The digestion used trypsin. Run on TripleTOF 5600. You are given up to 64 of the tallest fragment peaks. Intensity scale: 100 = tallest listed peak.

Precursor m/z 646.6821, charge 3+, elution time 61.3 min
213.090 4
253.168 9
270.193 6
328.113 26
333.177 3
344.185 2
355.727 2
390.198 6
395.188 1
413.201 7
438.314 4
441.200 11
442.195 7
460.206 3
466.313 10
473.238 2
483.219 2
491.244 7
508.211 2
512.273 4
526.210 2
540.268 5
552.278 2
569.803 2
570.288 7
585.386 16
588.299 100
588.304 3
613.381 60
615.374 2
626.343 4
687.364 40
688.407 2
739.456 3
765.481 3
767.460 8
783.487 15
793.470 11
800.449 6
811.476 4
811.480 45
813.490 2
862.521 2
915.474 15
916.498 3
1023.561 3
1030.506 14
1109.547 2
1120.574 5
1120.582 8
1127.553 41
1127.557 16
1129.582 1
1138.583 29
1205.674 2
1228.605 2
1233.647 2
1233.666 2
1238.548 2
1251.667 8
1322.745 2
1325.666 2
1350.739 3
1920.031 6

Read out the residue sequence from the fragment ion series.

Precursor: m/z 646.6821; charge: 3+; neutral mass: 1937.024 Da.

y fragments, read from the C-terminus, starting with one water and one proton (19.018):
y? 333.177: +314.159 = possibly K + W
y? 390.198: +57.021 = G
y? 491.244: +101.046 = T
y? 588.299: +97.055 = P
y? 687.364: +99.065 = V
y? 800.449: +113.085 = L/I
y? 915.474: +115.025 = D
y? 1030.506: +115.032 = D
y? 1127.557: +97.051 = P
y? 1228.605: +101.048 = T
y? 1325.666: +97.061 = P
What is left from the last y ion to MH+: 612.37 = an unassigned stretch

Beginning at a proton (1.007), read the b ions from the N-terminus:
b2 270.193: +269.186 = possibly L/I + R
b4 466.313: +196.120 = possibly P + V
b5 613.381: +147.068 = F
b7 811.480: +198.099 = possibly P + T
b9 1023.561: +212.081 = possibly D + P
b10 1138.583: +115.022 = D
b11 1251.667: +113.084 = L/I
b12 1350.739: +99.072 = V

These steps get as far as (269.186 Da)(196.120 Da)FPTPDDLVPTG(314.159 Da), leaving the gaps open. L stands for leucine or isoleucine, which have the same mass.

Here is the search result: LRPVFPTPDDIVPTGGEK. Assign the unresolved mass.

LR accounts for the 269.186 gap (calc. 269.185).
PV accounts for the 196.120 gap (calc. 196.121).
GEK accounts for the 314.159 gap (calc. 314.159).
Total: 1937.026 Da calculated, 1937.024 Da from the precursor.

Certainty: confident, 99%
Interpreted peaks:
- y6, 588.299
- b5, 613.381
- b7, 811.480
- y7, 687.364
- b10, 1138.583
- int. PDD, 328.113
- a5, 585.386
- y11, 1127.557
- a7, 783.487
- y9, 915.474
- y10, 1030.506
- b7-H2O, 793.470
- int. PDDI, 441.200
- b4, 466.313
- b2-NH3, 253.168
- b11, 1251.667
- b10-H2O, 1120.582
- y6-H2O, 570.288
- int. PTGGE, 442.195
- y5, 491.244
- y8, 800.449
- b2, 270.193
- y4, 390.198
- int. PDDIV, 540.268
- b11^2, 626.343
- b12, 1350.739
- b9, 1023.561
- y3, 333.177
- b11-H2O, 1233.666
- b6^2, 355.727
- y12, 1228.605
- b10^2, 569.803
- y11-H2O, 1109.547
- y7^2, 344.185
- a12, 1322.745
- y5-H2O, 473.238
- int. PTPDD, 526.210
- y13, 1325.666